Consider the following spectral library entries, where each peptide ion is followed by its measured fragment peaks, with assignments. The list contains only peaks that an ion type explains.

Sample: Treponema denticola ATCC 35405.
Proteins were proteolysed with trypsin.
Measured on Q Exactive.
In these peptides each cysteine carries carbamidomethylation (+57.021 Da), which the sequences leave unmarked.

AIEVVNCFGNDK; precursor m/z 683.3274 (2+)
• 120.081 : 201 "immonium F"
• 129.102 : 281 "y1-18"
• 130.086 : 90 "y1-17"
• 147.113 : 144 "y1"
• 157.134 : 999 "a2"
• 185.128 : 559 "b2"
• 201.123 : 188 "internal-EV-28"
• 211.109 : 38 "internal-EV-18"
• 214.119 : 42 "internal-VN"
• 215.139 : 117 "internal-IE-28"
• 225.122 : 46 "internal-IE-18"
• 229.118 : 94 "internal-EV"
• 243.133 : 139 "internal-IE"
• 262.139 : 94 "y2"
• 275.080 : 105 "internal-NC"
• 314.171 : 286 "b3"
• 359.159 : 38 "y3-17"
• 374.148 : 52 "internal-VNC"
• 376.183 : 80 "y3"
• 413.240 : 56 "b4"
• 433.204 : 224 "y4"
• 580.273 : 170 "y5"
• 740.303 : 130 "y6"
• 837.317 : 68 "y7-17"
• 854.344 : 188 "y7"
• 953.414 : 151 "y8"
• 1052.484 : 70 "y9"
• 1181.519 : 47 "y10"
Estimated probability: 99%